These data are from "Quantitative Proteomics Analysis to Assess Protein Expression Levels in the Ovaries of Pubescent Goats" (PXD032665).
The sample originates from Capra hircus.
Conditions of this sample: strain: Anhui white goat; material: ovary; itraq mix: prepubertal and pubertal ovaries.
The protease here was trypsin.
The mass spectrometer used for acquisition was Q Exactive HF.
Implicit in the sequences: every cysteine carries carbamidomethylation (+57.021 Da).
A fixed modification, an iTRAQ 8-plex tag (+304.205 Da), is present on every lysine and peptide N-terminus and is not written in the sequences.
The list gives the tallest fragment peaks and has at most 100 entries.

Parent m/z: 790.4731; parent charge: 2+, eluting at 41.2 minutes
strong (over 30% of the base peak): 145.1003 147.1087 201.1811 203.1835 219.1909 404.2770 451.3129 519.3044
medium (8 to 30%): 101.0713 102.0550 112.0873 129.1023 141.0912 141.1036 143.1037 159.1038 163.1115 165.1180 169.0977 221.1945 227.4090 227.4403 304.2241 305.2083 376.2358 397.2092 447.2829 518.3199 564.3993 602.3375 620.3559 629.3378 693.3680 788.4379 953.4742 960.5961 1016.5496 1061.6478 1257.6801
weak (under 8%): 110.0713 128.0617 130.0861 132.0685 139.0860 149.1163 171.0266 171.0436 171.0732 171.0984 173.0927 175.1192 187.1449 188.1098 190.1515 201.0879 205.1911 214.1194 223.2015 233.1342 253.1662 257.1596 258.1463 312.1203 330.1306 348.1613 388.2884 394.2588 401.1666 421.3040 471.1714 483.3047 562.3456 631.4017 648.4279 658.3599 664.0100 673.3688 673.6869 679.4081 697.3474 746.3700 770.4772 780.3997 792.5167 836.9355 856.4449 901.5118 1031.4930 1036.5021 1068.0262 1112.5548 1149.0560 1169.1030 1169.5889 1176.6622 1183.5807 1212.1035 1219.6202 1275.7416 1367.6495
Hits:
  VDTPALN(deam)LK 99%
Mods: deamidation on N7 | Calculated monoisotopic mass: 1578.9442 Da | Precursor error: -8.0 ppm | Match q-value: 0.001 | Precursor neutral mass: 1578.932 Da
Fragment matches: 451.31 y1 +K, 564.40 y2 +L, 792.52 y4 +LN(deam), 960.60 y6 +PA, 1061.65 y7 +T, 1176.66 y8 +D, 404.28 b1 +V, 519.30 b2 +D, 620.36 b3 +T, 788.44 b5 +PA, 901.51 b6 +L, 1016.55 b7 +N(deam), 602.34 b3-H2O, 305.21 cleaved tag